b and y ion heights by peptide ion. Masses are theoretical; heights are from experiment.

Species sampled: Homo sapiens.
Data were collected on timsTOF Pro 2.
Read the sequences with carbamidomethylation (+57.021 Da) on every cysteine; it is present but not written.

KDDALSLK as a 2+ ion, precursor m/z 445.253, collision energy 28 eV
260.197	56 [y2+]
347.229	100 [y3+]
359.156	27 [b3+]
430.193	46 [b4+]
460.313	38 [y4+]
531.350	70 [y5+]
543.277	42 [b5+]
630.309	56 [b6+]
646.377	63 [y6+]
743.393	28 [b7+]
761.404	61 [y7+]

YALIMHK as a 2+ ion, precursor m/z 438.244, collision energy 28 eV
235.108	28 [b2+]
284.172	66 [y2+]
348.192	29 [b3+]
415.212	100 [y3+]
461.276	25 [b4+]
528.296	93 [y4+]
641.380	35 [y5+]
712.417	62 [y6+]

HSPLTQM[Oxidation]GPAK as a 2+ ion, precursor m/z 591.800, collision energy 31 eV
225.098	97 [b2+]
372.224	91 [y4+]
664.341	97 [b6+]
811.377	100 [b7+]
958.503	66 [y9+]
1045.535	94 [y10+]

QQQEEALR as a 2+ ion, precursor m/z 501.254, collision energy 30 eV
288.203	57 [y2+]
359.240	100 [y3+]
385.183	44 [b3+]
488.283	60 [y4+]
617.325	70 [y5+]
745.384	98 [y6+]
827.389	12 [b7+]
873.442	39 [y7+]

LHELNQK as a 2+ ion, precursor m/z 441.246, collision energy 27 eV
251.150	42 [b2+]
380.193	100 [b3+]
389.214	80 [y3+]
493.277	25 [b4+]
502.298	42 [y4+]
607.320	23 [b5+]
631.341	54 [y5+]
735.378	40 [b6+]
768.400	74 [y6+]

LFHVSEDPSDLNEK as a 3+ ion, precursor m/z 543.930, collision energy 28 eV
357.184	70 [b6++]
390.198	12 [y3+]
398.219	46 [b3+]
401.701	46 [y7++]
414.698	45 [b7++]
459.214	26 [y8++]
497.287	25 [b4+]
503.282	14 [y4+]
584.319	36 [b5+]
618.309	63 [y5+]
705.341	57 [y6+]
713.362	12 [b6+]
802.394	72 [y7+]
828.389	100 [b7+]

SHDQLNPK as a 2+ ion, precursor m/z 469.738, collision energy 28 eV
244.166	100 [y2+]
358.208	34 [y3+]
468.184	40 [b4+]
581.268	48 [b5+]
599.351	38 [y5+]
695.311	61 [b6+]
714.378	58 [y6+]
851.437	38 [y7+]